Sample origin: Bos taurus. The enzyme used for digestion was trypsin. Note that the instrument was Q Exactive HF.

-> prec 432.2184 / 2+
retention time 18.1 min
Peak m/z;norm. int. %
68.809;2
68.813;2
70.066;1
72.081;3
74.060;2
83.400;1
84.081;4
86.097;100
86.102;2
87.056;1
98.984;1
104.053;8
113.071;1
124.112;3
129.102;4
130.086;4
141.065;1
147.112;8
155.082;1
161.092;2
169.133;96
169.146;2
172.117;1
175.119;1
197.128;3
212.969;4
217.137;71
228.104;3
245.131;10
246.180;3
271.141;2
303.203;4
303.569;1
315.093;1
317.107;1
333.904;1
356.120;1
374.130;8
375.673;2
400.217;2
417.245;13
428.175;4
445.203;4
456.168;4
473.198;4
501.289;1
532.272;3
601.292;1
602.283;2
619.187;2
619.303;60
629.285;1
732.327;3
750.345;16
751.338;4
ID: LMSDNGVK [firm]
Elemental formula: C35H62N10O13S
Matched intensity: 68%
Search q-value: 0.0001
Measured neutral mass: 862.422 Da
Residues the ladder does not order: none
Peak assignments:
| m/z | ion |
|---|---|
| 72.081 | V immonium |
| 84.081 | K-NH3 immonium |
| 86.097 | L/I immonium |
| 87.056 | N immonium |
| 104.053 | M immonium |
| 129.102 | y1-H2O |
| 130.086 | y1-NH3 |
| 147.112 | y1 |
| 217.137 | a2 |
| 245.131 | b2 |
| 246.180 | y2 |
| 271.141 | int NGV |
| 303.203 | y3 |
| 317.107 | int SDN |
| 374.130 | int SDNG |
| 375.673 | y7^2 |
| 400.217 | y4-NH3 |
| 417.245 | y4 |
| 532.272 | y5 |
| 601.292 | y6-H2O |
| 619.303 | y6 |
| 732.327 | y7-H2O |
| 750.345 | y7 |